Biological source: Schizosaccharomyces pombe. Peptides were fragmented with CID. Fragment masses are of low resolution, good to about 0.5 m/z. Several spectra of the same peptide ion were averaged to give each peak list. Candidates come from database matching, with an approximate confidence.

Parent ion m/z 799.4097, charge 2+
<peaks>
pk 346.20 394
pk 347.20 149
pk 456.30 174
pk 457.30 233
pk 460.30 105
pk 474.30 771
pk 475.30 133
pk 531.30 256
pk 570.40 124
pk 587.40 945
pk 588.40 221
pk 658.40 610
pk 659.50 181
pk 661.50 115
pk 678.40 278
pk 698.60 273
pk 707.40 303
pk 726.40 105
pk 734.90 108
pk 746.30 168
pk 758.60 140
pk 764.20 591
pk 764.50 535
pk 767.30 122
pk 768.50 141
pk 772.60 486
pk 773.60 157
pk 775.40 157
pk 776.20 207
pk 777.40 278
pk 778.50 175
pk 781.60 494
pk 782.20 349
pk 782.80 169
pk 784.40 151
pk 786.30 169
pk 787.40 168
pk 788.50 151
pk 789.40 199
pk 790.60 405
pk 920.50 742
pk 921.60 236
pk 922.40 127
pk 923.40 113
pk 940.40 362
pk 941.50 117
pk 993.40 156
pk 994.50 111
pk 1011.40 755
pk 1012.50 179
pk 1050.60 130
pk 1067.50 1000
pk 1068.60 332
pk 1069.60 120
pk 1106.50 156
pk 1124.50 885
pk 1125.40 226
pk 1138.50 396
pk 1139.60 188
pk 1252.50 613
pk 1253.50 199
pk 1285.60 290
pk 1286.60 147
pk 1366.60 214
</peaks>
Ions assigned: 346.20 y3 | 474.30 y4 | 587.40 y5 | 658.40 y6 | 920.50 y8 | 1067.50 y9 | 1138.50 y10 | 1285.60 y11 | 707.40 y12++ | 460.30 b4 | 531.30 b5 | 678.40 b6 | 940.40 b8 | 1011.40 b9 | 1124.50 b10 | 1252.50 b11 | 1366.60 b12 | 456.30 y4-H2O | 775.40 b7-H2O | 993.40 b9-H2O | 1106.50 b10-H2O | 790.60 prec-H2O++ | 475.30 y4 isotope | 588.40 y5 isotope | 659.50 y6 isotope | 921.60 y8 isotope | 941.50 b8 isotope | 1012.50 b9 isotope | 1068.60 y9 isotope | 1125.40 b10 isotope | 1139.60 y10 isotope | 1253.50 b11 isotope | 1286.60 y11 isotope
Top hit: IAQFAFDFALQNGR [near certain]
Elemental formula: C74H108N20O20 | Explained intensity: 65% | Source protein: Isocitrate dehydrogenase [NAD] subunit 1, mitochondrial (idh1, O13696) | Residues: 170-183 | Residues the ladder does not order: I1-A2, D7-F8, G13-R14